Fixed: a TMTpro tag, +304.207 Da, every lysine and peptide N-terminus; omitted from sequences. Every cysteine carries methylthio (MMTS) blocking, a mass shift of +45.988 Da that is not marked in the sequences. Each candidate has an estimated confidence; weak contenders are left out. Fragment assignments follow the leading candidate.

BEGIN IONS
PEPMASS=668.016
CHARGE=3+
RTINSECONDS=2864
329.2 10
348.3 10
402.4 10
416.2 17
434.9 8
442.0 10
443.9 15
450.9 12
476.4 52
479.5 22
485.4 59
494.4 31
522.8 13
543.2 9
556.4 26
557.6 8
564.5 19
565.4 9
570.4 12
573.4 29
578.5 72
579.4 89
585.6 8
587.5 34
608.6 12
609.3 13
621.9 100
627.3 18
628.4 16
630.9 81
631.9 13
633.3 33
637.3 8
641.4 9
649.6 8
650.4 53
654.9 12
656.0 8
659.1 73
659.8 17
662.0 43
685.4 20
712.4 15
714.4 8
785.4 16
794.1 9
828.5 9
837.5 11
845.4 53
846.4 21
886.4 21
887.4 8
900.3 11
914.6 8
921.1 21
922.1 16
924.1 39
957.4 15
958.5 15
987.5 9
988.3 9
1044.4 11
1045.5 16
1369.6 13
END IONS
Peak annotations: y3 +PGR 329.2, y4 +S 416.2, y7^2 +HSY 402.4, y8 +P 900.3, y8^2 450.9, y9 +G 957.4, y9^2 479.5, y10 +S 1044.4, y10^2 522.8, y12^2 +DL 637.3, y13 +P 1369.6, y13^2 685.4, b3 +SQL 633.3, b5 +PD 845.4, b6 +L 958.5, b7 +S 1045.5, b12^2 794.1, b13^2 +S 837.5, b14^2 +P 886.4, b15^2 +G 914.6, b10-H2O^2 659.8, y11^2 or y5 579.4, b11^2 or b4-H2O 712.4, b13-H2O^2 or b5-NH3 828.5, prec-H2O^3 662.0, b5 iso1 846.4
ID: SQLPDLSGPHSYSPGR
Confidence: near certain, 99%
Runners-up: none close
Mods: only the fixed ones
Share of listed intensity explained: 35%
Bond coverage: 11 of 15
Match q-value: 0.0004
Taxon: Homo sapiens

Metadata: Sampled organism(s): Homo sapiens. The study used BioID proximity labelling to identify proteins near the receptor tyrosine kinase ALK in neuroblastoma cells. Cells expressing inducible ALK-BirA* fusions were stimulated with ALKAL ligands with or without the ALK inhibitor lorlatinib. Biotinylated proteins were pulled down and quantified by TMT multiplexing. Sample details: strain: neuroblastoma cell line expressing inducible ALK-BirA*; material: cells; extract: streptavidin pull-down of biotinylated proteins. Cleaved with trypsin. Note that the data were acquired on Orbitrap Fusion Lumos with CID fragmentation. Expect fragment mass errors of up to 0.5 m/z.